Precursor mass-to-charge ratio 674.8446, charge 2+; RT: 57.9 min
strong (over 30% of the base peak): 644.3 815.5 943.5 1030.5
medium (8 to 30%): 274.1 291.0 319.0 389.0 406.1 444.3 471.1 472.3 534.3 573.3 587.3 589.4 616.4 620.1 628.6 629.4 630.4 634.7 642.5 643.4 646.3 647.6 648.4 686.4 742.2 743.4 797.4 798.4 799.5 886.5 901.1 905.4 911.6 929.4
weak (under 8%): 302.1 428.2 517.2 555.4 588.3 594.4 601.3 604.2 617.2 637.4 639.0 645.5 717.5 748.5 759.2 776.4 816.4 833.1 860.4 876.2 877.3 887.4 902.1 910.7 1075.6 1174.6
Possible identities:
  [+57.0215]-NFSGAELEGLVR, probability 75%
Measured neutral mass: 1347.675 Da
What each peak is: 274.1 -> y2 | 291.0 -> a2 | 302.1 -> b2-NH3 | 319.0 -> b2 | 389.0 -> b3-NH3 | 406.1 -> b3 | 444.3 -> y4 | 517.2 -> b5-NH3 | 534.3 -> b5 | 555.4 -> y5-H2O | 573.3 -> y5 | 589.4 -> y11++ | 686.4 -> y6 | 759.2 -> b7-NH3 | 776.4 -> b7 | 797.4 -> y7-H2O | 798.4 -> y7-NH3 | 799.5 -> y7-NH3 iso1 | 815.5 -> y7 | 816.4 -> y7 iso1 | 886.5 -> y8 | 905.4 -> b8 | 943.5 -> y9 | 1030.5 -> y10 | 1075.6 -> b10 | 1174.6 -> b11

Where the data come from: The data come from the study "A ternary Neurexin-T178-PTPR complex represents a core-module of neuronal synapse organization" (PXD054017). Species listed for the study: Mus musculus and Rattus norvegicus. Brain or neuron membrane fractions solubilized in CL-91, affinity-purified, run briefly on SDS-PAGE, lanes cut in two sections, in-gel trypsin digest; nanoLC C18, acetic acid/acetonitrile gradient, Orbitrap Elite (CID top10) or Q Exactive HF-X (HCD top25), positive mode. Recorded for this sample: material: brain membrane fraction; treatment: affinity purification with anti-CAC1A; method: Orbitrap Elite, CID top10. Digestion: trypsin. MS2 fragmentation method: CID. Fragment m/z values are accurate only to about 0.5.